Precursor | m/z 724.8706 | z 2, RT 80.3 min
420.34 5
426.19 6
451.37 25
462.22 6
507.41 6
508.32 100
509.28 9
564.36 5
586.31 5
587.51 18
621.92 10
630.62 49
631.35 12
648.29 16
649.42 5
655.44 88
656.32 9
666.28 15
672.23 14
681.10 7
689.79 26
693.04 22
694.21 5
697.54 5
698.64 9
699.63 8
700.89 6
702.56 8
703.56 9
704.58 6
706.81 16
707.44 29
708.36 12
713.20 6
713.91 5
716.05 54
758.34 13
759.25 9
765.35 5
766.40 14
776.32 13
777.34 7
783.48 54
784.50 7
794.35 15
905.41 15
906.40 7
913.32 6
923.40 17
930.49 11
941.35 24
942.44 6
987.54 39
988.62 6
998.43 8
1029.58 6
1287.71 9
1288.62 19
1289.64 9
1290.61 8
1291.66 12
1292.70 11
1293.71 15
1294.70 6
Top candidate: STSGEGFQFGK(+304.21)
How sure: 99%
Other candidates: none
Mods: a TMTpro tag on K11 | Elemental formula: C58[13C]7H98N14[15N]2O21 | Calculated mass: 1447.7268 Da | Matched intensity: 60%
Peaks accounted for:
420.34 5 ?
426.19 6 ?
451.37 25 y1
462.22 6 b5
507.41 6 ?
508.32 100 y2
509.28 9 y2 M+1
564.36 5 ?
586.31 5 ?
587.51 18 y8^2
621.92 10 ?
630.62 49 y9^2
631.35 12 ?
648.29 16 b7-H2O
649.42 5 b7-H2O M+1
655.44 88 y3
656.32 9 y3 M+1
666.28 15 b7
672.23 14 ?
681.10 7 ?
689.79 26 ?
693.04 22 ?
694.21 5 ?
697.54 5 ?
698.64 9 ?
699.63 8 ?
700.89 6 ?
702.56 8 ?
703.56 9 ?
704.58 6 ?
706.81 16 ?
707.44 29 ?
708.36 12 ?
713.20 6 ?
713.91 5 ?
716.05 54 parent-H2O^2
758.34 13 ?
759.25 9 ?
765.35 5 ?
766.40 14 y4-NH3 or a8
776.32 13 b8-H2O
777.34 7 ?
783.48 54 y4
784.50 7 y4 M+1
794.35 15 b8
905.41 15 ?
906.40 7 ?
913.32 6 ?
923.40 17 b9-H2O
930.49 11 y5
941.35 24 b9
942.44 6 b9 M+1
987.54 39 y6
988.62 6 y6 M+1
998.43 8 b10
1029.58 6 ?
1287.71 9 ?
1288.62 19 ?
1289.64 9 ?
1290.61 8 ?
1291.66 12 ?
1292.70 11 ?
1293.71 15 ?
1294.70 6 ?

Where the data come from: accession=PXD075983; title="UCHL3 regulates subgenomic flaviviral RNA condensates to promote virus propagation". Sample from Homo sapiens. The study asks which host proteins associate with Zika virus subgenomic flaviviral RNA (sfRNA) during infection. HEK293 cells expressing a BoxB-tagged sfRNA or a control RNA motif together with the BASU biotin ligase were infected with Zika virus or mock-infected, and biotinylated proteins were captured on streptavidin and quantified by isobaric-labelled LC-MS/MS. The sample: strain: HEK293; material: streptavidin pulldown of cell lysate; extract: biotinylated proteins (BASU proximity labelling, streptavidin enrichment); mixed conditions: ZIKV sfRNA-BoxB or control RNA motif, Zika virus or mock infection. The proteins underwent trypsin digestion. For these measurements the instrument was Q Exactive HF and fragmentation was done by CID. Fragment tolerance: 0.5 m/z.